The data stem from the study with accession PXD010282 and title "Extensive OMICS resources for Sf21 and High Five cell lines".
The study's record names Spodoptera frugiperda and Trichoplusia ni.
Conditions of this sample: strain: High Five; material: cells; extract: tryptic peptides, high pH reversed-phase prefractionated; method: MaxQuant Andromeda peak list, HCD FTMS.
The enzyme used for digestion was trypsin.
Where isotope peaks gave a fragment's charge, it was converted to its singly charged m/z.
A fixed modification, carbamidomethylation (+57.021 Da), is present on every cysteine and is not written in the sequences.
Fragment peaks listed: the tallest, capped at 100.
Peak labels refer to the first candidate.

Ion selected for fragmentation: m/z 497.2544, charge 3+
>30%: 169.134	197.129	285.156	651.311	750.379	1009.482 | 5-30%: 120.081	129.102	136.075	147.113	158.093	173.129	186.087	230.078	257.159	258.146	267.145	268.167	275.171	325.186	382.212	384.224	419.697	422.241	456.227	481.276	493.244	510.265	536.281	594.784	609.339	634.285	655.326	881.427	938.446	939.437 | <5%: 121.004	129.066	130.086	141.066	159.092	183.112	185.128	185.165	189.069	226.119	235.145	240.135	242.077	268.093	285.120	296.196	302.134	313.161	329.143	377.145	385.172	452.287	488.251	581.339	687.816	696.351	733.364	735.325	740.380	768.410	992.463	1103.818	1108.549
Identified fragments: 120.081: immonium F | 129.066: internal AG | 129.102: y1-H2O | 130.086: y1-NH3 | 147.113: y1 | 158.093: a2 | 169.134: internal VP-CO | 186.087: b2 | 189.069: internal GM | 197.129: internal VP | 230.078: internal DN | 257.159: a3 | 258.146: y2-NH3 | 267.145: b3-H2O | 268.167: internal AVP | 275.171: y2 | 285.156: b3 | 296.196: internal VPV | 325.186: internal PVAG | 377.145: internal DNF | 382.212: b4 | 422.241: y3 | 456.227: internal PVAGM | 481.276: b5 | 536.281: y4 | 581.339: a7 | 594.784: y11-NH3^2 | 609.339: b7 | 634.285: y5-NH3 | 651.311: y5 | 733.364: y6-NH3 | 740.380: b8 | 750.379: y6 | 881.427: y7 | 938.446: y8 | 992.463: y9-NH3 | 1009.482: y9 | 1108.549: y10
Suggested sequence: NAVPVAGMVDNFQK
Reliability: 99%
PTMs: none
Calculated monoisotopic mass: 1488.7395 Da
Matched intensity: 83%
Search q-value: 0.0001
Taxon: Trichoplusia ni